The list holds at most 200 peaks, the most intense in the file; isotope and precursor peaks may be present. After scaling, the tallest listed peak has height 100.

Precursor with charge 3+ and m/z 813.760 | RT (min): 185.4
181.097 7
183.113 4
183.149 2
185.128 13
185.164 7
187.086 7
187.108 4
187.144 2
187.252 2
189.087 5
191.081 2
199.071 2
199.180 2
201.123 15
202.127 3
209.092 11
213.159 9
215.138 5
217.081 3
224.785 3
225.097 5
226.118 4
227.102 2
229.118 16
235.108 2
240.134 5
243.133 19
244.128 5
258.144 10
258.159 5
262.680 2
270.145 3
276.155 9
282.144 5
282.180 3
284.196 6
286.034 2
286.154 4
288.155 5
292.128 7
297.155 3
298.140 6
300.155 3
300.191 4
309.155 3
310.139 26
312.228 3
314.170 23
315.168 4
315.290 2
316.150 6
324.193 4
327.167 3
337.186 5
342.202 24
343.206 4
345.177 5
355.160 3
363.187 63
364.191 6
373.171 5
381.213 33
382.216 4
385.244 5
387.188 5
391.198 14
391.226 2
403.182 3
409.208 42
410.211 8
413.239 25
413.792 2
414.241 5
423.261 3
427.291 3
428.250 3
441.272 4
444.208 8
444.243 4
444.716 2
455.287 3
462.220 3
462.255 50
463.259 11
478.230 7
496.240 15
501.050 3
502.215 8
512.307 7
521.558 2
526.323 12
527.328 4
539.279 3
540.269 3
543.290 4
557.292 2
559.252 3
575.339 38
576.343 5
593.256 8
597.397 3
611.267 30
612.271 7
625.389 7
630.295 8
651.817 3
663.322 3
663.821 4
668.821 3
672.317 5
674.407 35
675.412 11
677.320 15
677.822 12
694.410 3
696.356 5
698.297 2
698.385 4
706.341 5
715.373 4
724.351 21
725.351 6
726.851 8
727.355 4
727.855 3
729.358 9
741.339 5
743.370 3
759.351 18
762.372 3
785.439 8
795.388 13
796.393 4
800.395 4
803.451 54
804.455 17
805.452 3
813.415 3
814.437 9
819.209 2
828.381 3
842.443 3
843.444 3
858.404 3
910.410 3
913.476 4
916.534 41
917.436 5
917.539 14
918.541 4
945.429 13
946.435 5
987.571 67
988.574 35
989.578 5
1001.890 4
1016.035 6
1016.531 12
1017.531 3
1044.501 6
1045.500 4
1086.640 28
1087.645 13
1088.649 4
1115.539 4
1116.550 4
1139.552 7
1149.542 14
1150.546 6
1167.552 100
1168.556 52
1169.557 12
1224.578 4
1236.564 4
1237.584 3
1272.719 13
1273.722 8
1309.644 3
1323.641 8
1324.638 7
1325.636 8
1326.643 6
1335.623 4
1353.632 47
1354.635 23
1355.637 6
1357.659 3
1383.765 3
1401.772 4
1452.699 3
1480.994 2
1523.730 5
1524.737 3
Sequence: (pyro)-QPTVSDLADKEWVALEVIVSEK, 0.99
Elemental formula: C110H175N25O37
Theoretical neutral mass: 2438.2581 Da
Matched intensity: 82%
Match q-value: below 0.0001
Neutral mass: 2438.258 Da
Order not fixed by the main ion series: Q1-P2, E21-K22
Peak annotations: 181.097: a2, 183.113: internal TV-H2O, 185.128: internal LA, 185.164: internal VI-CO, 187.108: internal VS, 189.087: internal SE-CO, 191.081: b2-H2O, 199.071: internal SE-H2O, 201.123: internal TV, 202.127: internal TV isotope, 209.092: b2, 213.159: internal VI, 215.138: internal LE-CO, 217.081: internal SE, 229.118: internal DL, 243.133: internal LE, 244.128: internal DK, 258.144: y2-H2O, 258.159: internal WV-CO, 270.145: internal TVS-H2O, 276.155: y2, 282.144: a3, 282.180: internal IVS-H2O, 284.196: internal VAL, 286.154: internal WV, 288.155: internal TVS, 292.128: b3-H2O, 298.140: internal SDL-H2O, 300.155: internal DLA, 300.191: internal IVS, 310.139: b3, 312.228: internal VIV, 314.170: internal ALE, 315.168: internal ADK, 316.150: internal SDL, 324.193: internal LEV-H2O, 342.202: internal LEV, 343.206: internal LEV isotope, 345.177: y3-H2O, 355.160: internal DKE-H2O, 363.187: y3, 364.191: y3 isotope, 373.171: internal DKE, 381.213: a4, 382.216: a4 isotope, 387.188: internal SDLA, 391.198: b4-H2O, 403.182: internal TVSD, 409.208: b4, 410.211: b4 isotope, 413.239: internal VALE, 414.241: internal VALE isotope, 428.250: internal LADK, 441.272: internal EVIV, 444.208: internal ADKE, 444.243: y4-H2O, 455.287: internal LEVI, 462.255: y4, 463.259: y4 isotope, 478.230: b5-H2O, 496.240: b5, 543.290: internal KEWV, 559.252: internal DKEW, 575.339: y5, 576.343: y5 isotope, 593.256: b6-H2O, 611.267: b6, 612.271: b6 isotope, 674.407: y6, 675.412: y6 isotope, 677.320: b12(2+), 677.822: b12(2+) isotope, 696.356: a7, 706.341: b7-H2O, 724.351: b7, 725.351: b7 isotope, 726.851: b13(2+), 727.355: b13(2+) isotope, 727.855: b13(2+) 2nd isotope, 762.372: b14(2+), 785.439: y7-H2O, 795.388: b8, 796.393: b8 isotope, 803.451: y7, 804.455: y7 isotope, 805.452: y7 2nd isotope, 910.410: b9, 916.534: y8, 917.539: y8 isotope, 918.541: y8 2nd isotope, 987.571: y9, 988.574: y9 isotope, 989.578: y9 2nd isotope, 1016.035: y18(2+), 1016.531: y18(2+) isotope, 1086.640: y10, 1087.645: y10 isotope, 1088.649: y10 2nd isotope, 1139.552: a11, 1149.542: b11-H2O, 1150.546: b11-H2O isotope, 1167.552: b11, 1168.556: b11 isotope, 1169.557: b11 2nd isotope, 1272.719: y11, 1273.722: y11 isotope, 1325.636: a12, 1326.643: a12 isotope, 1335.623: b12-H2O, 1353.632: b12, 1354.635: b12 isotope, 1355.637: b12 2nd isotope, 1401.772: y12, 1452.699: b13, 1523.730: b14, 1524.737: b14 isotope

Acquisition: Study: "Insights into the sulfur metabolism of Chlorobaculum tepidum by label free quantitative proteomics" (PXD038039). The sample is from Chlorobaculum tepidum TLS. Sample details: material: whole cell lysate; time: 20 hours post incubation. Peptides were produced with trypsin as the protease. The experiment used HCD for fragmentation.